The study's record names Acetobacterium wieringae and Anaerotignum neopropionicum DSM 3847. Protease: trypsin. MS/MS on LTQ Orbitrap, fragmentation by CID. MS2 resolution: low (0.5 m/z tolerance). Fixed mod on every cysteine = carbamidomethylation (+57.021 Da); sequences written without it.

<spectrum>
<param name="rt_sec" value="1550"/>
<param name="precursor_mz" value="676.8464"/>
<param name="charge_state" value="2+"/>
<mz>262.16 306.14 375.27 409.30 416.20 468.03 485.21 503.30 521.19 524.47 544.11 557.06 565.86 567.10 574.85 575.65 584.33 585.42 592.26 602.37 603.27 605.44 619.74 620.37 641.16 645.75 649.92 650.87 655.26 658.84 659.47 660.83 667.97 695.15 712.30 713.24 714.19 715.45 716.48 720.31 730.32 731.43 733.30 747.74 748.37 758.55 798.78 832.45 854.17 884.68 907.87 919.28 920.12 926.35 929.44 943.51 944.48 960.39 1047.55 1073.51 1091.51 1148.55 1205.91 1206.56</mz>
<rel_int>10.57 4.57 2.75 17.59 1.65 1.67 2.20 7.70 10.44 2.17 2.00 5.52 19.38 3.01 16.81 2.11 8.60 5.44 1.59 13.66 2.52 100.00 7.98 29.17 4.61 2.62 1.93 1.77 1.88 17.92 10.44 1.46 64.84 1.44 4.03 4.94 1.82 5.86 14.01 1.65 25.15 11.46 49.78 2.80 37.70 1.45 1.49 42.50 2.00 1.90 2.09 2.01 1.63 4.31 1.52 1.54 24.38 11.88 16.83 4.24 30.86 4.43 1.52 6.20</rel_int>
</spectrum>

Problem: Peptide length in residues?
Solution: It has 12 residues.

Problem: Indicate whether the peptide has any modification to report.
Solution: None to report.

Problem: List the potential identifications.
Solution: GFTSQVQPVFDK
Posterior probability: 99%

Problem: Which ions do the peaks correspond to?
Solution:
- y2, 262.16
- b3, 306.14
- b4-H2O, 375.27
- y3, 409.30
- b5-H2O, 503.30
- b5, 521.19
- y9^2, 524.47
- y10-H2O^2, 565.86
- y10^2, 574.85
- b6-H2O, 602.37
- y5, 605.44
- b6, 620.37
- precursor-H2O^2, 667.97
- y6-H2O, 715.45
- b7-H2O, 730.32
- b7-H2O M+1, 731.43
- y6, 733.30
- b7, 748.37
- y7, 832.45
- b9-H2O, 926.35
- b9, 944.48
- y8, 960.39
- y9, 1047.55
- b10-H2O, 1073.51
- b10, 1091.51
- y10, 1148.55
- b11, 1206.56